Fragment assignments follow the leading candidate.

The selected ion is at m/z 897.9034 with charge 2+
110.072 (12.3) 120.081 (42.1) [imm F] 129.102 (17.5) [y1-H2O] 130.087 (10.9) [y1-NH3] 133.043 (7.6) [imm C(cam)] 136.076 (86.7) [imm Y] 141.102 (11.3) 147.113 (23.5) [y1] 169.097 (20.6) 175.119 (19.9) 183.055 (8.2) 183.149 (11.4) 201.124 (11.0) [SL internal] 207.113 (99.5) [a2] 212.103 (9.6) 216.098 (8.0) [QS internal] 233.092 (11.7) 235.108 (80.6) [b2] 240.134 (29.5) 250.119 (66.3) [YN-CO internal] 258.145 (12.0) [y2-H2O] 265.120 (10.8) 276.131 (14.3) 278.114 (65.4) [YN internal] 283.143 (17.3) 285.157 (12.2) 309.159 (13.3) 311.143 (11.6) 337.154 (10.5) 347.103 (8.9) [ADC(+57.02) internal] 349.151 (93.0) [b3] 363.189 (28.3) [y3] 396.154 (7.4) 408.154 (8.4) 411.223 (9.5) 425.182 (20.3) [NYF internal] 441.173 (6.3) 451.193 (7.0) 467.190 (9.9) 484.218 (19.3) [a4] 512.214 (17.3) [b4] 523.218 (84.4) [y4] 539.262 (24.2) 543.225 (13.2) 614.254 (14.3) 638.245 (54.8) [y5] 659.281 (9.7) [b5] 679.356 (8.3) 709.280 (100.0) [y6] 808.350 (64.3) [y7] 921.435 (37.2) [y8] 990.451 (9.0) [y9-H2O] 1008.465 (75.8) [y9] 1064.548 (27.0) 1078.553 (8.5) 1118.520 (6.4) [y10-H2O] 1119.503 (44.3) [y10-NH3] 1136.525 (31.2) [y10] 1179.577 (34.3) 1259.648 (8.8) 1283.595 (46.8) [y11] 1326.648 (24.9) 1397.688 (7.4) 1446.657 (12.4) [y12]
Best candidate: AYNYFQSLVADC(+57.02)SEK
Reliability: 0.99
Modified residues: carbamidomethylation on C12
Elemental formula: C79H115N19O27S
Monoisotopic mass: 1793.7931 Da
Precursor error: -0.4 ppm
Explained intensity: 74%
Bond coverage: 12 of 14
Residues the ladder does not order: A1-Y2, S13-E14

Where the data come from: Species in the dataset: Spodoptera frugiperda and Trichoplusia ni. Experimental condition: strain: Sf21; material: cells; extract: tryptic peptides, high pH reversed-phase prefractionated; method: MaxQuant Andromeda peak list, HCD FTMS. Digest: trypsin. Processing: isotope clusters collapsed and converted to charge 1; other peaks left as measured.